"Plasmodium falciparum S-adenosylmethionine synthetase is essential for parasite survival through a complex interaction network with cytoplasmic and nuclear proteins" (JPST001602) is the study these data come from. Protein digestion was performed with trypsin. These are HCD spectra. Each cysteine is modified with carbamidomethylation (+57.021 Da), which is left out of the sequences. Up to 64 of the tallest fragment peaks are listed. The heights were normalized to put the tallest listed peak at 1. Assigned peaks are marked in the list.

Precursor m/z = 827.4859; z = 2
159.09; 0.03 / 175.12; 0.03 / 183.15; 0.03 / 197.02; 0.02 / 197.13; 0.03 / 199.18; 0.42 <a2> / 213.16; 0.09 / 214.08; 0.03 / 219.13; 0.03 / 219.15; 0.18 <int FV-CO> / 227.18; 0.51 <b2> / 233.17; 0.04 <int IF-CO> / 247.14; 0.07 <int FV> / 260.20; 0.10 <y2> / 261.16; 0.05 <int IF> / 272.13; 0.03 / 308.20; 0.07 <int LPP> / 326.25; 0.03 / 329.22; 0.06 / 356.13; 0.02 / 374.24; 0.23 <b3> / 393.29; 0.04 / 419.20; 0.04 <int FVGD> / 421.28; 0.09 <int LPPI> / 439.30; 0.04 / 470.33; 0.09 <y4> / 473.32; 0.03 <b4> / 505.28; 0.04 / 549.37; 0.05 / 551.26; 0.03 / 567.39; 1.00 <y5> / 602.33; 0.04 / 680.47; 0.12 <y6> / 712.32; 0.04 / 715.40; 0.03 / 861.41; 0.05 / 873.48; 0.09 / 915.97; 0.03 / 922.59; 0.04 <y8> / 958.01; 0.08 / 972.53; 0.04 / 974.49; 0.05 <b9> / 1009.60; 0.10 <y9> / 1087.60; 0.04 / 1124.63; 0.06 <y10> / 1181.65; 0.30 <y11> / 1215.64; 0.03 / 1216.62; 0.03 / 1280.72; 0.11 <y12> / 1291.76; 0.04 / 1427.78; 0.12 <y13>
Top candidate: IIFVGDSNQLPPIIK
Estimated confidence: 99%
Theoretical neutral mass: 1652.9501 Da
Error: +4.3 ppm
Matched intensity: 77%
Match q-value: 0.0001
Order taken from the database: N8-Q9, P12-I13, I14-K15